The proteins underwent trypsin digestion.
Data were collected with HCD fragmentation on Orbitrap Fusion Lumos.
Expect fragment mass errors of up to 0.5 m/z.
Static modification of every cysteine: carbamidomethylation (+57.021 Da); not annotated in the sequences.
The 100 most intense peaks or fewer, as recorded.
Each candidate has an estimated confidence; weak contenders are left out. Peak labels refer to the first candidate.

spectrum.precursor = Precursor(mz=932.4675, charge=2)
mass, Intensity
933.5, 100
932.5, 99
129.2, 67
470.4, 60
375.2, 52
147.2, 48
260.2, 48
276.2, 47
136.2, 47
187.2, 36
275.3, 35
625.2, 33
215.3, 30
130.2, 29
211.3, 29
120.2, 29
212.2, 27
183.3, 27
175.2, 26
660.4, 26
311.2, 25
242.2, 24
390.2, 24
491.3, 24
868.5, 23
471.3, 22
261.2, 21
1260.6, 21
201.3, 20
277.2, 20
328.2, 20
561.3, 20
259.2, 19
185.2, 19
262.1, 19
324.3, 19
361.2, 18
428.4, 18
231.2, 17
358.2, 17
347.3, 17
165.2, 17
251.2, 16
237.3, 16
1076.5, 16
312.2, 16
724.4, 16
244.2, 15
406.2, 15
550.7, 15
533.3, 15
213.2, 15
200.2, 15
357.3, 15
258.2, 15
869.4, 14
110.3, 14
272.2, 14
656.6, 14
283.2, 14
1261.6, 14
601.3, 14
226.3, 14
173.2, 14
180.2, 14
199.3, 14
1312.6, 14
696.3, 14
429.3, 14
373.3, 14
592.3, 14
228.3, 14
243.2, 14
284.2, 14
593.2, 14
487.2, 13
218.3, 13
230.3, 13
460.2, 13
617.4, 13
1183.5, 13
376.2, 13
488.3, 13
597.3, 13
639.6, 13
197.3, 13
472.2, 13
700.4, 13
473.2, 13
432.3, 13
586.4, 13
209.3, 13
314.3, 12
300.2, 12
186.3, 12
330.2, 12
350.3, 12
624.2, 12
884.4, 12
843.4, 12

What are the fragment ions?
147.2 -> y1 +K, 260.2 -> y2 +L, 373.3 -> y3 +L, 470.4 -> y4 +P, 617.4 -> y5 +F, 276.2 -> b2 +M[Oxidation]Q, 375.2 -> b3 +V, 488.3 -> b4 +L, 625.2 -> b5 +H, 724.4 -> b6 +V, 884.4 -> b7 +C, 129.2 -> y1-H2O, 242.2 -> y2-H2O, 258.2 -> b2-H2O, 259.2 -> b2-NH3, 357.3 -> b3-H2O, 358.2 -> b3-NH3, 347.3 -> a3, 597.3 -> a5, 110.3 -> imm. H, 376.2 -> b3 M+1

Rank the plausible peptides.
M[Oxidation]QVLHVCSEM[Oxidation]FPLLK
Confidence in the match: strong, 90%

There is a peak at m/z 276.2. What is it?
The peak at m/z 276.2 is the ion b2, which here means the first 2 residues (MQ), charge 1+.

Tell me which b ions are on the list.
b2, b3, b4, b5, b6 and b7.

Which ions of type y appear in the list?
y1, y2, y3, y4 and y5.

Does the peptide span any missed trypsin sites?
The peptide contains none.